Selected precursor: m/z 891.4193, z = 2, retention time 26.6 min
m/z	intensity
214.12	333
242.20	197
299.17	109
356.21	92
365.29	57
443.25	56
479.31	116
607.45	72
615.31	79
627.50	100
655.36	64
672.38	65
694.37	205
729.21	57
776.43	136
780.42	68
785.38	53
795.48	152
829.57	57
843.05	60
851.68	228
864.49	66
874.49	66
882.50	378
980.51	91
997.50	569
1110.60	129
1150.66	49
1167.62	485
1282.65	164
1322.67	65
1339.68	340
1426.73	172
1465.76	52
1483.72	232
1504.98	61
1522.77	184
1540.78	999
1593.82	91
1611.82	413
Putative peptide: [Carbamidomethyl]-IAGGSGDGIDSTSQNFAK
ID confidence: 65%
Close rivals: none
Assignments:
214.12,a2
242.20,b2
299.17,b3
356.21,b4
365.29,y3
443.25,b5
479.31,y4
607.45,y5
615.31,b7
655.36,b8-NH3
672.38,b8
694.37,y6
785.38,b9
795.48,y7
864.49,y8-H2O
980.51,y9-NH3
997.50,y9
1110.60,y10
1150.66,y11-NH3
1167.62,y11
1282.65,y12
1322.67,y13-NH3
1339.68,y13
1426.73,y14
1465.76,y15-H2O
1483.72,y15
1522.77,y16-H2O
1540.78,y16
1593.82,y17-H2O
1611.82,y17

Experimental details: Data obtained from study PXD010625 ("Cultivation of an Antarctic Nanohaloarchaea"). The study cultivates the Antarctic nanohaloarchaeon Candidatus Nanohaloarchaeum antarcticus and shows it depends on the haloarchaeal host Halorubrum lacusprofundi. Proteomics of an enrichment co-culture rich in the nanohaloarchaeon assessed its metabolic pathways and the very large SPEARE protein. Protein from one culture was separated by gel electrophoresis into molecular-weight slices, and each slice was analysed. Experimental condition: run type: fraction series; organism: Candidatus Nanohaloarchaeum antarcticus with Halorubrum lacusprofundi (enrichment co-culture); material: cells (whole cell protein extract); extract: SDS-PAGE gel slice, in-gel trypsin digest; fraction: gel slice 95-175 kDa. The protease here was trypsin. The peptides were measured on Orbitrap Fusion Lumos. Fragment m/z values are accurate only to about 0.5.